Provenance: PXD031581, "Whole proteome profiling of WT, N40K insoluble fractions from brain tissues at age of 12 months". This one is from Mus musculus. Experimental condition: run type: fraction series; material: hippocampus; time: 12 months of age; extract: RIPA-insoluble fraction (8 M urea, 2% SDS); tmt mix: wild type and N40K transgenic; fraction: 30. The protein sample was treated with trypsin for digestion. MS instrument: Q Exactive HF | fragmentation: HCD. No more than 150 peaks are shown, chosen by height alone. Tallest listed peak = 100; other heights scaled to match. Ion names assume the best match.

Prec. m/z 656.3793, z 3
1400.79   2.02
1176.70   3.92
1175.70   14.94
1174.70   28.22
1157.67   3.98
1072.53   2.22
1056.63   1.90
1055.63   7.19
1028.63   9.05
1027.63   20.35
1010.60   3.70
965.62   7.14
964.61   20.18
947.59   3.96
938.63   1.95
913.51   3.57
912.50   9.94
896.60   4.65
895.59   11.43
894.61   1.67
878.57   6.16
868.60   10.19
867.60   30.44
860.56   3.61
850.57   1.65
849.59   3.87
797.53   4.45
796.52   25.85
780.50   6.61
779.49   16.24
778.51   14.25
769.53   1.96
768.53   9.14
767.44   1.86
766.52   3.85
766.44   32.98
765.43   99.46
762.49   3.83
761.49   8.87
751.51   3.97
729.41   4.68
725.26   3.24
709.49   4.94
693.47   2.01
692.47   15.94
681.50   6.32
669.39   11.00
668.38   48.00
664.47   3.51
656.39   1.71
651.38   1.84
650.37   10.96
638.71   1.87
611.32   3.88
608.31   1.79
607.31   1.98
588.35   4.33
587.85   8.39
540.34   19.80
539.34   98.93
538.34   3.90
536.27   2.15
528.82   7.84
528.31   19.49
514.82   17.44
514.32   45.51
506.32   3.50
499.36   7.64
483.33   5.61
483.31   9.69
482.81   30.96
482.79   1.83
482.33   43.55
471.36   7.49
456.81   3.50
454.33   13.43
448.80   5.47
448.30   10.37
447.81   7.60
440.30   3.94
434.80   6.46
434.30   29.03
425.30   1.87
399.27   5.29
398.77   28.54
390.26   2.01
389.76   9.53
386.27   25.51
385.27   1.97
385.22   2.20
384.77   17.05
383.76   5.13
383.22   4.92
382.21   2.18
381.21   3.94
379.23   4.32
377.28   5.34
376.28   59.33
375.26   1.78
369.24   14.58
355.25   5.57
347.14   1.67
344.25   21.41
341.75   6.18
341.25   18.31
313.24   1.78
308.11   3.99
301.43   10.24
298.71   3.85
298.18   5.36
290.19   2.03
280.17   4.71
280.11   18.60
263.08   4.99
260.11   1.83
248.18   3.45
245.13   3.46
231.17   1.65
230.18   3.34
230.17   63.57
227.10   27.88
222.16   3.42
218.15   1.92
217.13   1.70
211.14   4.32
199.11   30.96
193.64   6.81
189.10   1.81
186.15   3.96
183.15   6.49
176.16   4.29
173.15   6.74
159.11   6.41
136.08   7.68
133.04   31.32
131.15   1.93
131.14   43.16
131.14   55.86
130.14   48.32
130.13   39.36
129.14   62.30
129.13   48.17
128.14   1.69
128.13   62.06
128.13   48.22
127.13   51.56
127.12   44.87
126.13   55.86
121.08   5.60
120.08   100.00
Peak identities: 120.08 imm(F), 765.43 y4, 539.34 y2, 230.17 intact tag, 129.14 tag reporter, 128.13 tag reporter, 376.28 y1, 126.13 tag reporter, 131.14 tag reporter, 127.13 tag reporter, 130.14 tag reporter, 128.13 tag reporter, 129.13 tag reporter, 668.38 y3, 127.12 tag reporter, 482.33 b2-NH3, 131.14 tag reporter, 130.13 tag reporter, 766.44 y4 M+1, 133.04 imm(C(cam)), 199.11 int. PE-CO, 867.60 a6, 398.77 b5^2+, 227.10 int. PE, 796.52 b5, 386.27 b1, 1027.63 a7, 540.34 y2 M+1, 528.31 b7^2+, 280.11 int. C(+57.02)F-CO, 779.49 b5-NH3, 692.47 b4-NH3, 778.51 b5-H2O, 895.59 b6, 669.39 y3 M+1, 650.37 b9^2+, 448.30 b6^2+, 868.60 a6 M+1, 912.50 y5, 389.76 b5-H2O^2+, 768.53 a5, 1028.63 a7 M+1, 528.82 b7^2+ M+1, 136.08 imm(Y), 499.36 b2, 471.36 a2, 1055.63 b7, 193.64 b1^2+, 780.50 b5-NH3 M+1, 183.15 int. IP-CO, 681.50 a4, 878.57 b6-NH3, 121.08 imm(F) M+1, 355.25 b4^2+, 448.80 b6^2+ M+1, 298.18 int. PLS, 377.28 y1 M+1, 399.27 b5^2+ M+1, 709.49 b4, 383.22 y4^2+, 280.17 int. PLS-H2O, 896.60 b6 M+1, 797.53 b5 M+1, 211.14 int. IP, 308.11 int. C(+57.02)F, 298.71 b3^2+, 913.51 y5 M+1, 245.13 int. FP, 1072.53 y6, 290.19 b3-NH3^2+, 693.47 b4-NH3 M+1, 390.26 b5-H2O^2+ M+1, 769.53 a5 M+1, 131.15 tag reporter, 1056.63 b7 M+1, 767.44 y4 M+2, 260.11 int. VC(+57.02), 217.13 int. FP-CO, 128.14 tag reporter, 347.14 int. SVC(+57.02), 231.17 intact tag M+1
Suggested sequence: (+229.16)-RIPLSVC(+57.02)FPEYK(+229.16) (99%)
Modifications: a TMT 6/10/11-plex tag on the N-terminus, carbamidomethylation on C7 and a TMT 6/10/11-plex tag on K12
Theoretical neutral mass: 1966.1116 Da
Error: +2.3 ppm
Bonds covered: 11 of 11
Protein's organism: Mus musculus
Order taken from the database: none